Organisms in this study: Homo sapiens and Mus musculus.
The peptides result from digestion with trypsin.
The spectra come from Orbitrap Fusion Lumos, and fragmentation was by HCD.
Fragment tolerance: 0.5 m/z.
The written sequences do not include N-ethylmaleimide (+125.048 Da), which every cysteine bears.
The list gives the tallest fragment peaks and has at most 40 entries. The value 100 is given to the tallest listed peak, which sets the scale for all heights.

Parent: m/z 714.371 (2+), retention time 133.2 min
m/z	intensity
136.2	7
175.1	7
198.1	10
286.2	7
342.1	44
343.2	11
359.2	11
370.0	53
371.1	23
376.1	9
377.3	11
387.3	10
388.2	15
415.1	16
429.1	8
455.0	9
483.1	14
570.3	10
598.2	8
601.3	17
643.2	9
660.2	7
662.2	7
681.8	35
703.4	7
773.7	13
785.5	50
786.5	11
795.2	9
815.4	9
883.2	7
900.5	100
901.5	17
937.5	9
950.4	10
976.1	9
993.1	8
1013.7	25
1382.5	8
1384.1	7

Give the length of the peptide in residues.
Length: 11 residues.

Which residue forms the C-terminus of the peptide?
R = arginine.

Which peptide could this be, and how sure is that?
CWLDALELALR
Assignment confidence: 99%

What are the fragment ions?
175.1: y1, 342.1: y3-NH3, 359.2: y3, 387.3: a2, 415.1: b2, 601.3: y5, 643.2: b4, 785.5: y7, 786.5: y7 13C, 900.5: y8, 901.5: y8 13C, 1013.7: y9